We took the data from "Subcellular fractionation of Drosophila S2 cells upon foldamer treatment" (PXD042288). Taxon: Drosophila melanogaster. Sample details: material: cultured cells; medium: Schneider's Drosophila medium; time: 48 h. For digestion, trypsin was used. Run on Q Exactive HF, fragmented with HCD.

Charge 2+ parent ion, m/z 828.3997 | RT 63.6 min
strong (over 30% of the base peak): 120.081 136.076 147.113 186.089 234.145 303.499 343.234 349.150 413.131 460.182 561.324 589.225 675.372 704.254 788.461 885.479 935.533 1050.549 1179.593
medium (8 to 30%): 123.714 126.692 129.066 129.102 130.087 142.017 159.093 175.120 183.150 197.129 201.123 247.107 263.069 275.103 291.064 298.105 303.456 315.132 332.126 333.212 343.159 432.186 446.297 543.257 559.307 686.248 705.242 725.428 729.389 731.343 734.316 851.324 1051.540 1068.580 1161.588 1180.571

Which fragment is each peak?
147.113 = y1+ +K; 234.145 = y2+ +S; 333.212 = y3+ +V; 446.297 = y4+ +L; 561.324 = y5+ +D; 675.372 = y6+ +N; 788.461 = y7+ +L; 1050.549 = y9+ +DF; 1179.593 = y10+ +E; 349.150 = b3+ +QYG; 129.102 = y1-H2O+; 130.087 = y1-NH3+; 1161.588 = y10-H2O+; 275.103 = b2-NH3+; 332.126 = b3-NH3+; 460.182 = b4-NH3+; 589.225 = b5-NH3+; 704.254 = b6-NH3+; 851.324 = b7-NH3+; 186.089 = int GQ; 315.132 = int GQE; 343.159 = int LND; 120.081 = imm. F; 136.076 = imm. Y

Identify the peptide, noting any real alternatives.
QYGQEDFLNDLVSK
Estimated probability: 99%